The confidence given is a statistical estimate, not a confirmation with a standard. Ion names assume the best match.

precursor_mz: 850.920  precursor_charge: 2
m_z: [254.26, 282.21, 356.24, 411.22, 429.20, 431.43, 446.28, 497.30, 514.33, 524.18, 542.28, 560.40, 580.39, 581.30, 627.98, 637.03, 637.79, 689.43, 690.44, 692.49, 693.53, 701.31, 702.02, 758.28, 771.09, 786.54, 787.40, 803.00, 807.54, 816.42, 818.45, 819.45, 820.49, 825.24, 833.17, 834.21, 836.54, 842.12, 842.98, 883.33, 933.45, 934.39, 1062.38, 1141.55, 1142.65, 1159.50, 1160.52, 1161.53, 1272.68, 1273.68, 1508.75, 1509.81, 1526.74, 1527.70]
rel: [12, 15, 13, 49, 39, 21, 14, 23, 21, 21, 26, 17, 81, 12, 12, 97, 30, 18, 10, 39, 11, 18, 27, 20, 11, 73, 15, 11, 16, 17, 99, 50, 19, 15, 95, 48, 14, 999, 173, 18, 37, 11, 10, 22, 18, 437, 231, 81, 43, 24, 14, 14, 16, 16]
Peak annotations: b4-H2O = 411.22, b4 = 429.20, y3 = 431.43, a5 = 514.33, b5-H2O = 524.18, b5 = 542.28, y4 = 560.40, y9²⁺ = 580.39, y10²⁺ = 637.03, y5 = 689.43, y5 isotope = 690.44, y11-H2O²⁺ = 692.49, y13²⁺ = 786.54, y6 = 818.45, y6 isotope = 819.45, precursor-H2O²⁺ = 842.12, y7 = 933.45, y7 isotope = 934.39, y9 = 1159.50, y9 isotope = 1160.52, y10 = 1272.68, y10 isotope = 1273.68, b13-H2O = 1508.75, b13 = 1526.74, b13 isotope = 1527.70
Sequence: EGLELPEDEEEKKR
Probability: 99%
Monoisotopic mass: 1699.8265 Da
Matched intensity: 76%
Bonds covered: 9 of 13
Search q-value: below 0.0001
Precursor neutral mass: 1699.825 Da
Residues whose order the peaks leave open: G2-E4, P6-E7

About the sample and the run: In terms of species, the sample is from Magallana gigas. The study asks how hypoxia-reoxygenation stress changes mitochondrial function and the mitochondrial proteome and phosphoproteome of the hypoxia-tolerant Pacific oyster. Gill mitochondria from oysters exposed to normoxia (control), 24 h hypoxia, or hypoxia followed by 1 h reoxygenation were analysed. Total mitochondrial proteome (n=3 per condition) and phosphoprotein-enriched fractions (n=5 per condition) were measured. Recorded for this sample: material: gill mitochondria; extract: phosphoprotein-enriched mitochondrial proteins. The peptides result from digestion with trypsin. Ions fragmented via CID. MS2 resolution: low (0.5 m/z tolerance).